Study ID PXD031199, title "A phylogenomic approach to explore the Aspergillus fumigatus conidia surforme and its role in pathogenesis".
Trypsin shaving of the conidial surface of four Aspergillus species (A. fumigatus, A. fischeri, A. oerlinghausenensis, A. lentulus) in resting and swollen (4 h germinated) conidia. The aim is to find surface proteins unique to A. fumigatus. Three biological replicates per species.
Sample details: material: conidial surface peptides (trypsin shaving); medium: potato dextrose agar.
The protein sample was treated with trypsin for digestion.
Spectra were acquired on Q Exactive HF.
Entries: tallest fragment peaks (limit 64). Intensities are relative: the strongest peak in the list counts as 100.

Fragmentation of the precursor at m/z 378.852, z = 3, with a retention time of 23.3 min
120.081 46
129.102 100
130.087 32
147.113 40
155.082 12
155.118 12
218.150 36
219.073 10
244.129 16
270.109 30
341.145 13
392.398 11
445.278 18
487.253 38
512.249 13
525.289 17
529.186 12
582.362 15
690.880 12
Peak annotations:
147.113: y1+
218.150: y2+
487.253: y5+
244.129: b2+
129.102: y1-H2O+
130.087: y1-NH3+
155.082: internal PG
270.109: internal PGD
341.145: internal APGD
120.081: imm. F
Shortlist:
- KDEGFAPGDAK, probability 90%
Modifications: none; Cleavages seen: 4 of 10; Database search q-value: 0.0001; Order not shown by the fragments: K1-D2, E3-A6, P7-D9